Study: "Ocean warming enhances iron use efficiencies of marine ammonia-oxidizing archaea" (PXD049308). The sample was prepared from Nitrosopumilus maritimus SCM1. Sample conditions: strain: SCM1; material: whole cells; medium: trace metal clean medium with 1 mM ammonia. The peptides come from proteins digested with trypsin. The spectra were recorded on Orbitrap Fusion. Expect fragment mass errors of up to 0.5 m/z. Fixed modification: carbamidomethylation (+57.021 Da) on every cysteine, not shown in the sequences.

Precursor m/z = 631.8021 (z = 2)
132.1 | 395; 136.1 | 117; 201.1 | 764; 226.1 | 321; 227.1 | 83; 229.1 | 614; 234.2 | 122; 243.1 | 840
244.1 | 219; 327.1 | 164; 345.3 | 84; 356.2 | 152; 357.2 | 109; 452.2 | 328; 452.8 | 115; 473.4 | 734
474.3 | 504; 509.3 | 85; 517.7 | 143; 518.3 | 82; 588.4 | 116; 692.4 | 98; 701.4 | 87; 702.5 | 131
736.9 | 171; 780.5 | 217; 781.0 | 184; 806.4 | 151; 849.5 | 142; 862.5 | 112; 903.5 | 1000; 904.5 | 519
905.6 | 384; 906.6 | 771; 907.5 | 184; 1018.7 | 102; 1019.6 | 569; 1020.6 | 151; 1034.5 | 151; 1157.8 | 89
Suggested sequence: DLMPNDLTESK
Confidence in the match: confident
Elemental formula: C52H87N13O21S; Matched intensity: 35%; Bond coverage: 5 of 10; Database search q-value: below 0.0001; Protein match: Methylphosphonate synthase (mpnS, A9A1T2)
Identified fragments: 201.1 (a2), 229.1 (b2), 234.2 (y2), 345.3 (y3-H2O), 452.2 (y8^2), 517.7 (y9^2), 692.4 (y6), 806.4 (y7), 903.5 (y8), 904.5 (y8 M+1), 1034.5 (y9)